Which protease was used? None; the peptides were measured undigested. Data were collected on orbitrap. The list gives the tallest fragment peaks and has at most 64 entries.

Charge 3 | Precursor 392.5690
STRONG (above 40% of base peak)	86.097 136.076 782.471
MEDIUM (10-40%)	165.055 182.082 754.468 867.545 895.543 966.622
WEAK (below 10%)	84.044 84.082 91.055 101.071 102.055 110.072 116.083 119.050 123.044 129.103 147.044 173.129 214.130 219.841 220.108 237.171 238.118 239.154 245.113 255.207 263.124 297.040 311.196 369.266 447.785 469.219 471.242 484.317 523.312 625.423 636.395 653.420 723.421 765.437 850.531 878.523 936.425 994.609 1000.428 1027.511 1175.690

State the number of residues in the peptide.
The peptide has 9 residues.

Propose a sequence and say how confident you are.
1. RNRILEIVY | 99%

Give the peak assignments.
y1: 182.082
b3++: 214.130
b5: 653.420
b6: 782.471
b7: 895.543
b8: 994.609
b4-NH3: 523.312
b5-NH3: 636.395
b6-NH3: 765.437
b7-NH3: 878.523
a5: 625.423
a6: 754.468
a8: 966.622
precursor: 1175.690
E-H2O immonium: 84.044
L/I immonium: 86.097
E immonium: 102.055
Y immonium: 136.076

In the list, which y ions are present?
y1.